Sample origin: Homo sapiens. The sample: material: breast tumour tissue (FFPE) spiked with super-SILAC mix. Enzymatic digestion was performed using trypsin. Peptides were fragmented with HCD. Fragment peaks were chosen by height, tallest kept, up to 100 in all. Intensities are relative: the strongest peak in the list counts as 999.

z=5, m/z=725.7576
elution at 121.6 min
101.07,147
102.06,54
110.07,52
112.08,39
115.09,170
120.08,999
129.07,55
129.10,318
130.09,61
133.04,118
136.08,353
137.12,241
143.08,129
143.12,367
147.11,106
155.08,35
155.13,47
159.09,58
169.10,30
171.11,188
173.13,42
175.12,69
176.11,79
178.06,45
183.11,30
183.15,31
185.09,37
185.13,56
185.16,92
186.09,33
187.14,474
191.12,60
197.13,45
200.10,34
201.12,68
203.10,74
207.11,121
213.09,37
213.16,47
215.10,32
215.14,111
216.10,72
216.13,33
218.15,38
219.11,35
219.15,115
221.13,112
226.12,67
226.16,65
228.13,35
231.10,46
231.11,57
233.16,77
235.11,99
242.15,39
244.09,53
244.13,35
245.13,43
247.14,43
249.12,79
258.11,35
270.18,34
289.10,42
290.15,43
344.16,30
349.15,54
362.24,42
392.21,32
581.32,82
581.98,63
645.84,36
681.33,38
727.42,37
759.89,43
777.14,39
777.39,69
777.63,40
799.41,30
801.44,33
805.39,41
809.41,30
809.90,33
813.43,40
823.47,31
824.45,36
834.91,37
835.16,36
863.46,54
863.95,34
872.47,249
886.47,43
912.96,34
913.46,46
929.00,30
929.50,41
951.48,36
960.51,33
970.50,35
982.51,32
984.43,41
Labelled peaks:
120.08,imm. F
129.10,y1-H2O
872.47,y16²⁺
115.09,a2
101.07,imm. Q
143.08,b2
133.04,imm. C(cam)
147.11,y1
581.32,y11²⁺
201.12,y2-NH3
581.98,y16³⁺
130.09,y1-NH3
102.06,imm. E
863.46,y16-H2O²⁺
759.89,y14²⁺
290.15,b3
886.47,y25³⁺
929.50,y17²⁺ M+1
218.15,y2
645.84,y12²⁺
258.11,int(AAD)
863.95,y16-NH3²⁺
392.21,y4
982.51,y27³⁺
929.00,y17²⁺
Top hit: AAFTEC(+57.02)C(+57.02)QAADKAAC(+57.02)LLPKLDELRDEGKASSAK (highly likely, 90%)
Calculated mass: 3623.7382 Da
Matched intensity: 37%
Organism: Homo sapiens
Neutral mass: 3623.752 Da